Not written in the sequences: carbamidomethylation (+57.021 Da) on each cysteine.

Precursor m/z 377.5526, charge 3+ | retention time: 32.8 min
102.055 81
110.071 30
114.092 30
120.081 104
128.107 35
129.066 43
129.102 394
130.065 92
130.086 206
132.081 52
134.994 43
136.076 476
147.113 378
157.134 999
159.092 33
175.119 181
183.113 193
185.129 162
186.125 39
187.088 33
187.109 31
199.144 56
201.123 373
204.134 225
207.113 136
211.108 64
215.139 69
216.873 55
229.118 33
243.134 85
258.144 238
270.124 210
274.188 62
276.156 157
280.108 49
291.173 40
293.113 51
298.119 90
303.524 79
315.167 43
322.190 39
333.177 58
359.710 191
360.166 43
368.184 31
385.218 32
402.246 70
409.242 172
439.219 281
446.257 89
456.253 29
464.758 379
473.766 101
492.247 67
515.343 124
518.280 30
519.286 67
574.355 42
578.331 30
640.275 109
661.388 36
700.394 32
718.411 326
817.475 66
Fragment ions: 102.055 is imm(E) | 129.102 is y1-H2O | 130.086 is y1-NH3 | 147.113 is y1 | 157.134 is a2 | 185.129 is b2 | 186.125 is y2-H2O | 187.109 is y2-NH3 | 201.123 is int. EV-CO | 204.134 is y2 | 211.108 is int. EV-H2O | 215.139 is int. IE-CO | 229.118 is int. EV | 243.134 is int. IE | 315.167 is y3-H2O | 322.190 is y6-H2O++ | 333.177 is y3 | 359.710 is y7++ | 409.242 is y8++ | 446.257 is y4 | 464.758 is y9-H2O++ | 473.766 is y9++ | 574.355 is y5 | 661.388 is y6 | 700.394 is y7-H2O | 718.411 is y7 | 817.475 is y8
Call: AIEVGSKLEGK
How sure: firm
Mods: none | Chemical formula: C49H87N13O17 | Theoretical neutral mass: 1129.6343 Da | Precursor error: +1.5 ppm | Matched intensity: 58% | Bond coverage: 9 of 10 | Protein: S1 domain-containing RNA-binding protein (KB449_30880, A0ABT6TUB6) | Neutral mass: 1129.636 Da | Stretches of unproven order: A1-I2

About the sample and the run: The sample was obtained from Cohnella sp. Experimental condition: strain: 56 VKM B-36720; genome: JAZDQE000000000; material: culture supernatant (secretome); extract: in-gel tryptic digest. The enzyme used for digestion was trypsin. The fragmentation method was HCD, and the measurements were made on Q Exactive HF.